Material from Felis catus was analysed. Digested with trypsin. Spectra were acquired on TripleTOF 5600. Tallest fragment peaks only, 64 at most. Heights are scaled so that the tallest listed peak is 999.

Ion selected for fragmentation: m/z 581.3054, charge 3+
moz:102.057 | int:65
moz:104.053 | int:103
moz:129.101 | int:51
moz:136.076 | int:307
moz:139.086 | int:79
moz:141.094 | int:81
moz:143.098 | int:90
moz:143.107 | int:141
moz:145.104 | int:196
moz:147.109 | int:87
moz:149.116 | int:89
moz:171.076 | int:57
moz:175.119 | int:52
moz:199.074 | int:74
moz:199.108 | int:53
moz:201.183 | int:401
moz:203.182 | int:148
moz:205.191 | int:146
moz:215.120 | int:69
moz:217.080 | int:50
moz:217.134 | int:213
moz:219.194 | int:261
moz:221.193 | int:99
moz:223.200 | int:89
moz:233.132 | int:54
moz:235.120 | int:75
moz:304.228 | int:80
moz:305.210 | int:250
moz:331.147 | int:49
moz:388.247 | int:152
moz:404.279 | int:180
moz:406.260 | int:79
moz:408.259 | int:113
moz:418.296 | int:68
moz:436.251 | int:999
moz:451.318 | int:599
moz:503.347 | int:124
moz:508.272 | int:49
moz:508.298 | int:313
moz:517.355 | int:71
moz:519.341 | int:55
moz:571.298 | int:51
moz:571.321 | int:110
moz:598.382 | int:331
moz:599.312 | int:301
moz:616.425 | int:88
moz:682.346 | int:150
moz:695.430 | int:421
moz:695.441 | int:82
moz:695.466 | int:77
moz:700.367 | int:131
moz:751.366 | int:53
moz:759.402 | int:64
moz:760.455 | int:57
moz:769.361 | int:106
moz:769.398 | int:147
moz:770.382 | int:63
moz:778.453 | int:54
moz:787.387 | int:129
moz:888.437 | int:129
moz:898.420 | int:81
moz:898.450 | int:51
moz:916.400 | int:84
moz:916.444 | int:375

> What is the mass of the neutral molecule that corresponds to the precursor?
The calculation (m/z − 1.00728) × 3 returns 1740.894 Da.

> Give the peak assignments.
M immonium (104.053) | Y immonium (136.076) | SE internal (217.080) | cleaved tag (305.210) | a1 (408.259) | b1 (436.251) | y1 (451.318) | a2 (571.321) | y2 (598.382) | b2 (599.312) | b3-H2O (682.346) | y3 (695.441) | b3 (700.367) | a4 (759.402) | b4-H2O (769.398) | b4 (787.387) | a5 (888.437) | b5-H2O (898.420) | b5 (916.444)

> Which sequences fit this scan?
(+304.21)-MYTSEMPFK(+304.21) [high, 99%]